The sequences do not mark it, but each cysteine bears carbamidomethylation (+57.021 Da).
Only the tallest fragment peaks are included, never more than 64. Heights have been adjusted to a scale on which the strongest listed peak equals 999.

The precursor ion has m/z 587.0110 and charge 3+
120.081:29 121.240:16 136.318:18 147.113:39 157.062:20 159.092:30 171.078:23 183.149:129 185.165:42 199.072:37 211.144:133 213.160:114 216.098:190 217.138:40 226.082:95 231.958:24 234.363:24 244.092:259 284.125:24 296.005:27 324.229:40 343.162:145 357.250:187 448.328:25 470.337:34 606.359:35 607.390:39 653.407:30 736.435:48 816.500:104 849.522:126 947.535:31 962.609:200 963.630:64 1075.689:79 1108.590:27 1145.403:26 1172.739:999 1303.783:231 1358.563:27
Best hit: NEVIMPILLEHLPLK
Assignment confidence: 0.99
Mods: none
Formula: C82H139N19O21S
Monoisotopic mass: 1758.0114 Da
Precursor mass error: -0.1 ppm
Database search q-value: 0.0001
Observed mass: 1758.011 Da
Peak identities: [(147.113, "y1+"), (183.149, "internal-PI-CO"), (185.165, "internal-VI-CO"), (211.144, "internal-PI"), (213.160, "internal-VI"), (216.098, "a2+"), (226.082, "b2-H2O+"), (244.092, "b2+"), (324.229, "internal-PIL"), (343.162, "b3+"), (357.250, "y3+"), (470.337, "y4+"), (607.390, "y5+"), (736.435, "y6+"), (849.522, "y7+"), (962.609, "y8+"), (1075.689, "y9+"), (1172.739, "y10+"), (1303.783, "y11+")]

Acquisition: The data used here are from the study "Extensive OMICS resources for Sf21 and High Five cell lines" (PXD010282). The study covers Spodoptera frugiperda and Trichoplusia ni. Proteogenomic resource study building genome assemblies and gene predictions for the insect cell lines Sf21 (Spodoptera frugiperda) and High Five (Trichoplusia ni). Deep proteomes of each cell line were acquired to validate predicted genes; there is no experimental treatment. The sample: strain: High Five; material: cells; extract: tryptic peptides, high pH reversed-phase prefractionated; method: MaxQuant Andromeda peak list, HCD FTMS. The digest was prepared with trypsin. Note that fragments of known charge are reported as if singly charged.